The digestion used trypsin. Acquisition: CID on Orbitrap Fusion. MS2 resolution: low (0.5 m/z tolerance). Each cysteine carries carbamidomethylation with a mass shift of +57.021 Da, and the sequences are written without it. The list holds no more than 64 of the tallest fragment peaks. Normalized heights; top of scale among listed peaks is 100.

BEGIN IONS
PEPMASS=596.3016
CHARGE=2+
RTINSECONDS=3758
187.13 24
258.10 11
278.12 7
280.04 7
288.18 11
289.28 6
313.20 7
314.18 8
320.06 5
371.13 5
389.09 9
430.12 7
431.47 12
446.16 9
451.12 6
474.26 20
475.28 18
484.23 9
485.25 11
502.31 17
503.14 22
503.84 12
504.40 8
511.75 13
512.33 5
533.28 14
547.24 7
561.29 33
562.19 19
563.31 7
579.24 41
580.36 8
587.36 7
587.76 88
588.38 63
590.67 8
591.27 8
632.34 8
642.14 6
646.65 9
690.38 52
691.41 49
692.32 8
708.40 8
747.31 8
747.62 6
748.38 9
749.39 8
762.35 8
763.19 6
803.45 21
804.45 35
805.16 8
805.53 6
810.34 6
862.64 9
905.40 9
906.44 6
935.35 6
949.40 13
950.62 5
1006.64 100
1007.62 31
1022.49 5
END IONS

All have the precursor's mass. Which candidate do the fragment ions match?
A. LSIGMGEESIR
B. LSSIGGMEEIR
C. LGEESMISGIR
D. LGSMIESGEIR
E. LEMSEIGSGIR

Candidate D, LGSMIESGEIR. The counts of b and y ions that match are 6 for A, 2 for B, 3 for C, 9 for D and 4 for E.

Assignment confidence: very strong
Peaks accounted for: 258.10 -> b3, 288.18 -> y2, 371.13 -> b4-18, 389.09 -> b4, 474.26 -> y4, 484.23 -> b5-18, 502.31 -> b5, 511.75 -> y9(2+), 561.29 -> y5, 587.76 -> precursor-18(2+), 690.38 -> y6, 803.45 -> y7